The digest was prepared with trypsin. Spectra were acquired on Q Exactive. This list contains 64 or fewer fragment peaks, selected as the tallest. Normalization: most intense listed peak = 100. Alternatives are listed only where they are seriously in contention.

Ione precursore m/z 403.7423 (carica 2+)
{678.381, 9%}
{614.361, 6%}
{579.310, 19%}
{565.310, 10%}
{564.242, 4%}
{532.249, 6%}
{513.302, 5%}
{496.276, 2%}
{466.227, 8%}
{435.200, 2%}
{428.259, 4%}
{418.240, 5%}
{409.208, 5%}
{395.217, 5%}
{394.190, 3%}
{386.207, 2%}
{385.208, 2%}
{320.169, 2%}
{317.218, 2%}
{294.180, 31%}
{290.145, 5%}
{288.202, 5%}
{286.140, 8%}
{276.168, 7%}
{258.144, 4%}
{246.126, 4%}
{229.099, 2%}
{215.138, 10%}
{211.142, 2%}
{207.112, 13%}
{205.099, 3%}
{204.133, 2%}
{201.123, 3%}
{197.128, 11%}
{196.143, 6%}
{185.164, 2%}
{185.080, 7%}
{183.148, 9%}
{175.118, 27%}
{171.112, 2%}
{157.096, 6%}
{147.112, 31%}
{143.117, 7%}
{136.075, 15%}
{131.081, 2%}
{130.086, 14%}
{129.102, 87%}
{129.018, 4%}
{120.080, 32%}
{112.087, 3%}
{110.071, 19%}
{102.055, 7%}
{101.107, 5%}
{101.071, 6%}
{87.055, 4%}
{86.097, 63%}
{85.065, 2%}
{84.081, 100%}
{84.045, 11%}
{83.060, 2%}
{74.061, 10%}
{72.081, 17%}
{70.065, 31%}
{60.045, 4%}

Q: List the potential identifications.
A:
1. KVIGDFK 0.99

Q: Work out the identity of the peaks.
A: 147.112 is y1 +K; 294.180 is y2 +F; 409.208 is y3 +D; 466.227 is y4 +G; 579.310 is y5 +I; 678.381 is y6 +V; 513.302 is b5; 129.102 is y1-H2O; 130.086 is y1-NH3; 276.168 is y2-H2O; 211.142 is b2-NH3; 496.276 is b5-NH3; 101.107 is a1; 286.140 is IGD internal; 385.208 is VIGD internal; 72.081 is imm(V); 84.081 is imm(K-NH3); 86.097 is imm(L/I); 120.080 is imm(F)